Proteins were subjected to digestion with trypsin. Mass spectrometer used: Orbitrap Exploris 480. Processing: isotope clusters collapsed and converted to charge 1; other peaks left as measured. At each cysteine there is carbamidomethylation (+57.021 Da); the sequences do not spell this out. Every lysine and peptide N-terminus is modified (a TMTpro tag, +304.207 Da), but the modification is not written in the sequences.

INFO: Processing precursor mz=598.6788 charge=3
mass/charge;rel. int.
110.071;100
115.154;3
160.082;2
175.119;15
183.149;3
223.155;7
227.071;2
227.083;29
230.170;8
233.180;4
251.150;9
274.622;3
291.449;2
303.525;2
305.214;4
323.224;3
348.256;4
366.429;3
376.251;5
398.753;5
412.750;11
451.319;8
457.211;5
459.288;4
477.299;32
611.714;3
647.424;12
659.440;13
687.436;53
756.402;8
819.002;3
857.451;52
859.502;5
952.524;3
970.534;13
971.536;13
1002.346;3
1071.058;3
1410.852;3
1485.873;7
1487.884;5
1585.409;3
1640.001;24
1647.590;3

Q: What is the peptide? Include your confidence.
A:
1) ATPIHLTTSFVFR | near certain

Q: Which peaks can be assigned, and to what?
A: immonium H 110.07; y1 175.12; int(IH-CO) 223.16; int(IH) 251.15; intact tag 305.21; a1 348.26; b1 376.25; b5^2 412.75; b2-H2O 459.29; b2 477.30; a4 659.44; b4 687.44; y6 756.40; y7 857.45; y8-H2O 952.52; y8 970.53; y8 iso1 971.54

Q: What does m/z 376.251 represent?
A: m/z 376.251 is labelled b1, which refers to the first residue (A), charge 1+.

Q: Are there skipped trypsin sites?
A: No.

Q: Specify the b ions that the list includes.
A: b1, b2, b4 and b5.